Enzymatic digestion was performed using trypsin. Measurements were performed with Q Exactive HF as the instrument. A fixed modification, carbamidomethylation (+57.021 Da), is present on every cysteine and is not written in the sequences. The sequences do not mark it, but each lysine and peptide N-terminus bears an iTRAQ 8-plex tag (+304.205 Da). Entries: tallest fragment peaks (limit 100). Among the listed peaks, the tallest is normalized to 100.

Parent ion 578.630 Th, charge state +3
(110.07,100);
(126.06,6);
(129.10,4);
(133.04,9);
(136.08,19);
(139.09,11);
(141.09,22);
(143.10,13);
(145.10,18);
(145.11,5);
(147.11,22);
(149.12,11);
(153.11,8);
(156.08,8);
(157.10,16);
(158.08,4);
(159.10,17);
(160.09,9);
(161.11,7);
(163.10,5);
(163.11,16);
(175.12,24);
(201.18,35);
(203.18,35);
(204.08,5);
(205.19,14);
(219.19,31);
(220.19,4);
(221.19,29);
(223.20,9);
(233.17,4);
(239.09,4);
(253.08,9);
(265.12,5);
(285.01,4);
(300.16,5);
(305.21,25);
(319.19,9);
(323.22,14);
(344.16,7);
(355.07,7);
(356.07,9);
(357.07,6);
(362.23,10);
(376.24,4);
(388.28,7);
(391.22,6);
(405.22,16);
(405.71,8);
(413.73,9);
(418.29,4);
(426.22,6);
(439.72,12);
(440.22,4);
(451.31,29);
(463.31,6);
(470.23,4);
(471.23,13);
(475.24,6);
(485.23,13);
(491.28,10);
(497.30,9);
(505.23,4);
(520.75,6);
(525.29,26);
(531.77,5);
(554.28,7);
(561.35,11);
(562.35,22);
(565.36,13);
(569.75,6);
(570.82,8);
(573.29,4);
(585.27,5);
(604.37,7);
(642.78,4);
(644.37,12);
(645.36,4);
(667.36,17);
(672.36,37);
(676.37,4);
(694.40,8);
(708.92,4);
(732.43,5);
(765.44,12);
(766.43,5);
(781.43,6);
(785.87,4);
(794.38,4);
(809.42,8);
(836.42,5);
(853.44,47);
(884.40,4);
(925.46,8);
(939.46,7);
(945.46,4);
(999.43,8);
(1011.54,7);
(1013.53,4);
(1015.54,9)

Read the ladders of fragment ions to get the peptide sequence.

Since the precursor at m/z 578.630 has charge 3+, its neutral mass is 1732.868 Da.

y series, reading in from the C-terminus, initial value water plus a proton (19.018):
y1 451.31: +432.29 = K(+304.21)
y2 565.36: +114.05 = N
y3 694.40: +129.04 = E
y4 765.44: +71.04 = A
y5 925.46: +160.02 = C(+57.02)
Remaining mass between the last y ion and MH+: 808.42 = a gap (residues unknown)

b-ion series, N-terminus onward, starting at 1.007 (a proton):
b1 362.23: +361.22 = G with the terminal +304.21
b2 525.29: +163.06 = Y
b3 672.36: +147.07 = F
b4 809.42: +137.06 = H

GYFHCAENK, calculated mass 1732.882 Da, is the peptide that was matched.

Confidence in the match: 0.99
Matched peaks:
imm H	110.07
imm C(cam)	133.04
imm Y	136.08
whole tag	305.21
b1	362.23
b4²⁺	405.22
y1	451.31
b5²⁺	485.23
a2	497.30
b6²⁺	520.75
b2	525.29
y6²⁺	531.77
y2	565.36
b7²⁺	585.27
a3	644.37
b3	672.36
y3	694.40
y4	765.44
a4	781.43
b4	809.42
y5	925.46